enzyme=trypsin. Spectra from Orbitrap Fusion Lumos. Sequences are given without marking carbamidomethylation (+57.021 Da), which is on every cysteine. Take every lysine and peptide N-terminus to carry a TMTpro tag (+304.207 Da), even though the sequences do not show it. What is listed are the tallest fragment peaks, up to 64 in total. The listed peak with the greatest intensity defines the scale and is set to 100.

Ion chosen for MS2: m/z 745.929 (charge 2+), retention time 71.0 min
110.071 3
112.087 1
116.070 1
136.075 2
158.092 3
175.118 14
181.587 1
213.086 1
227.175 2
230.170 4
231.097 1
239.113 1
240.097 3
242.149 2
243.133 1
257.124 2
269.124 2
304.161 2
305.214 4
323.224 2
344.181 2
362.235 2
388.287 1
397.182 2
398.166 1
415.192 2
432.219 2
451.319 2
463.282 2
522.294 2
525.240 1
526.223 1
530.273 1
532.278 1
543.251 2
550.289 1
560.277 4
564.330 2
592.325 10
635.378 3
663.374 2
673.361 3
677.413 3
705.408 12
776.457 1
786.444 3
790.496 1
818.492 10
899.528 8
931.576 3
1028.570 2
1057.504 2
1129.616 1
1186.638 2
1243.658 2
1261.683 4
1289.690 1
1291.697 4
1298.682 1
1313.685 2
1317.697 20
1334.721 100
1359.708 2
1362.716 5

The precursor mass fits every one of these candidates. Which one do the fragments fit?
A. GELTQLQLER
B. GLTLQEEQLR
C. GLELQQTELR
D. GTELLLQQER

D fits best. Series b and y, matched ions: 6 for A, 3 for B, 3 for C and 15 for D.

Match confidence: 0.99
Peak labels:
175.118 y(1)+ +R
304.161 y(2)+ +E
432.219 y(3)+ +Q
560.277 y(4)+ +Q
673.361 y(5)+ +L
786.444 y(6)+ +L
899.528 y(7)+ +L
1028.570 y(8)+ +E
1129.616 y(9)+ +T
362.235 b(1)+ +G
463.282 b(2)+ +T
592.325 b(3)+ +E
705.408 b(4)+ +L
818.492 b(5)+ +L
931.576 b(6)+ +L
158.092 y(1)-NH3+
415.192 y(3)-NH3+
543.251 y(4)-NH3+
564.330 a(3)+
677.413 a(4)+
790.496 a(5)+
344.181 internal TEL
112.087 imm R-NH3
305.214 whole tag